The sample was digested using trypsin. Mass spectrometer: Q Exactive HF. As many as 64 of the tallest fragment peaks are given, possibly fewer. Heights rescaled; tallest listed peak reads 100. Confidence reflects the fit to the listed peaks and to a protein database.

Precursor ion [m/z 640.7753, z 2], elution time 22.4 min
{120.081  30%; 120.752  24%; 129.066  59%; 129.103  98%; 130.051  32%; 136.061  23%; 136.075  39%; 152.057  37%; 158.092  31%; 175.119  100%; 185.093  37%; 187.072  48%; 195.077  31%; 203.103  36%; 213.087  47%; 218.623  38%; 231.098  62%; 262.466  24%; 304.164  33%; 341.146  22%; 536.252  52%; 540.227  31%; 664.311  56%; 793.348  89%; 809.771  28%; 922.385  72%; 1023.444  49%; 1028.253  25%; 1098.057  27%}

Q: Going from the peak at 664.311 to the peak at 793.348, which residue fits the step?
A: Here the gap is 129.037, a match for glutamate (E) with its residue mass of 129.043.

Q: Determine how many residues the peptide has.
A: A total of 11 residues.

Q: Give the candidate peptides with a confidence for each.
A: AGETEEQTMER 99%

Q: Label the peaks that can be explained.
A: b(2) (129.066), y(1)-NH3 (158.092), y(1) (175.119), int GE (187.072), int ET-CO (203.103), int ET-H2O (213.087), int ET (231.098), y(2) (304.164), b(4)-H2O (341.146), y(4) (536.252), y(5) (664.311), y(6) (793.348), y(7) (922.385), y(8) (1023.444)